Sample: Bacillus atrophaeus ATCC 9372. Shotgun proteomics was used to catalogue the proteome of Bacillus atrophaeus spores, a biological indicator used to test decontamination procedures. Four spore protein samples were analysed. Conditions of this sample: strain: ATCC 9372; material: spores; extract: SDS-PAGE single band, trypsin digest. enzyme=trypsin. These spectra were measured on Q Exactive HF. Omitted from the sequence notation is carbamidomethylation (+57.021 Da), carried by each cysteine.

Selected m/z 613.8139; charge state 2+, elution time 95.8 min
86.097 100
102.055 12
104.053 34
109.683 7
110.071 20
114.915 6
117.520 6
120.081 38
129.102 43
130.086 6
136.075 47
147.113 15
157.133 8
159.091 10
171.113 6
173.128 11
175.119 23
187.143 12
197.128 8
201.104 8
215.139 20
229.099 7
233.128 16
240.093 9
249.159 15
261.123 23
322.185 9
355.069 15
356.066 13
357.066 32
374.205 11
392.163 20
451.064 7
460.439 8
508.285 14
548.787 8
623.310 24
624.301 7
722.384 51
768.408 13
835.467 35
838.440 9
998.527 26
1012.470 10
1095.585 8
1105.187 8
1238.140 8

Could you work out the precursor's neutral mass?
1225.613 Da; that is (m/z − 1.00728) times 2.

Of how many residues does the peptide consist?
A total of 10 residues.

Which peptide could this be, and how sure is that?
MPYIVDVYAR - high

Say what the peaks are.
86.097 [Imm-L/I] | 104.053 [Imm-M] | 136.075 [Imm-Y] | 175.119 [y1] | 201.104 [a2] | 229.099 [b2] | 233.128 [int(PY-CO)] | 261.123 [int(PY)] | 374.205 [int(PYI)] | 392.163 [b3] | 508.285 [y4] | 623.310 [y5] | 722.384 [y6] | 835.467 [y7] | 998.527 [y8] | 1095.585 [y9]